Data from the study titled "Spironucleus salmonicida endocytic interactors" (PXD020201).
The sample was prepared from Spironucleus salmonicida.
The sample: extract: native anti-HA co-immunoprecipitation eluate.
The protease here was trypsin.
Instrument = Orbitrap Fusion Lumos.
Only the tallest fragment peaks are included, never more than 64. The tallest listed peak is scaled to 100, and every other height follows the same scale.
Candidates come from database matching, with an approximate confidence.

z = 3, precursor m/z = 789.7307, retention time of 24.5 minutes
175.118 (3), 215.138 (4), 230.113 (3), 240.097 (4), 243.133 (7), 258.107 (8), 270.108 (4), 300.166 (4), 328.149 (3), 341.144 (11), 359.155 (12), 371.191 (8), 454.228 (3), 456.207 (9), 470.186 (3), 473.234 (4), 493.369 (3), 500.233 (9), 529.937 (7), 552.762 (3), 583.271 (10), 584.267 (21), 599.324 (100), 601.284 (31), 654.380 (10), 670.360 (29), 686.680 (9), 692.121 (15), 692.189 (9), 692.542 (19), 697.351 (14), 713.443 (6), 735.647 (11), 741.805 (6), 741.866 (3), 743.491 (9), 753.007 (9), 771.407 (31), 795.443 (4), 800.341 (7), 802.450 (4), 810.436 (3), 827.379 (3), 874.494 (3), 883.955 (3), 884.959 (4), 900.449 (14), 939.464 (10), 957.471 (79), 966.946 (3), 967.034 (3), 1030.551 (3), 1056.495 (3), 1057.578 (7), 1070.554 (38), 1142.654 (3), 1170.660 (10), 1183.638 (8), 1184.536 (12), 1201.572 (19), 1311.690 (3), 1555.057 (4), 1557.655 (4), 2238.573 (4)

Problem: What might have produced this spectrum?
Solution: IEQETPETQQILGETAPAGAQR - 0.99

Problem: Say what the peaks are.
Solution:
ion	m/z
y(1)	175.12
a(2)	215.14
int TQ	230.11
int EQ-H2O	240.10
b(2)	243.13
int EQ	258.11
y(6)++	300.17
int ETP	328.15
int QET-H2O	341.14
int QET	359.16
b(3)	371.19
int QETP	456.21
b(4)	500.23
b(5)-H2O	583.27
int PETQQ	584.27
y(6)	599.32
b(5)	601.28
y(7)	670.36
int PETQQI	697.35
y(8)	771.41
b(7)	827.38
y(17)++	883.96
y(9)	900.45
y(10)-H2O	939.46
y(10)	957.47
y(11)	1070.55
y(12)	1183.64
b(10)	1184.54
y(13)	1311.69

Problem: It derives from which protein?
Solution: Uncharacterized protein (SS50377_13009, V6LQT9), residues 281 to 302.

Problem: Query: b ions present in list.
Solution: b2, b3, b4, b5, b7 and b10.

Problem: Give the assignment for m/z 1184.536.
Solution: The peak at m/z 1184.536 is assigned to b(10), which represents the first 10 residues (IEQETPETQQ), charge 1+.

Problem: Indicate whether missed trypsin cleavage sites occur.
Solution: Missed cleavages: none.